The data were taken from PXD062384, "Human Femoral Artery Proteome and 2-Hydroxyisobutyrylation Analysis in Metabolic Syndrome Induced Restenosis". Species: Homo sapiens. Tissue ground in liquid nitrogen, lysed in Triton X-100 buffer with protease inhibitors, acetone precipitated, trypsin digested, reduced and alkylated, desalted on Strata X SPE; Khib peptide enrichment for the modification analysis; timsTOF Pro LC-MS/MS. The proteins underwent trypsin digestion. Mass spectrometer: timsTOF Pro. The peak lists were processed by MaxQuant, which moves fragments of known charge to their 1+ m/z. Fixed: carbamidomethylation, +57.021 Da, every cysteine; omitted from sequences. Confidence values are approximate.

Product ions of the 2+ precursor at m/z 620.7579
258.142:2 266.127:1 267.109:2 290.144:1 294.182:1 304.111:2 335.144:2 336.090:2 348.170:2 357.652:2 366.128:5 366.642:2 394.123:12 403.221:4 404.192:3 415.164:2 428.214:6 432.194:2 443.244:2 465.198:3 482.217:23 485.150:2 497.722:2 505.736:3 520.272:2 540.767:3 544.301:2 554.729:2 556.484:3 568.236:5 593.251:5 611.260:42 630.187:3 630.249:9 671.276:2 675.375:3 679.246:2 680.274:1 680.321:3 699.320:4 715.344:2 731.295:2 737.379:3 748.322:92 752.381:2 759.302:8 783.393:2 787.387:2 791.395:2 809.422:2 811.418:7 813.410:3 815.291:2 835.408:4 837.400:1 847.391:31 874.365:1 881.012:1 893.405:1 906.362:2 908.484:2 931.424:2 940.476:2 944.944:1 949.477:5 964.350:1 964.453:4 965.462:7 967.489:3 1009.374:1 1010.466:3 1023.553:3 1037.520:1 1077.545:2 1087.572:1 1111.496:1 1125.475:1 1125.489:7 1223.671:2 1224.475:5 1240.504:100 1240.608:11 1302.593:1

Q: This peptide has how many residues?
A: Residues: 9.

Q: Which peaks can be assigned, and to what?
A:
m/z 267.109: int(HE)
m/z 335.144: y2
m/z 366.128: a3
m/z 394.123: b3
m/z 465.198: y3-NH3
m/z 482.217: y3
m/z 505.736: y7^2
m/z 554.729: y8-NH3^2
m/z 593.251: y4-H2O
m/z 611.260: y4
m/z 630.249: b5
m/z 731.295: y5-NH3
m/z 748.322: y5
m/z 759.302: b6
m/z 847.391: y6
m/z 906.362: b7
m/z 1010.466: y7
m/z 1125.475: y8
m/z 1240.504: parent

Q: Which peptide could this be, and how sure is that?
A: DDYVHEFCR
Certainty: firm, 99%

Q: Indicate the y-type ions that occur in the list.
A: y2, y3, y4, y5, y6, y7 and y8.

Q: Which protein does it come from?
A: NEDD8-activating enzyme E1 regulatory subunit (NAE1, Q13564), residues 476 to 484.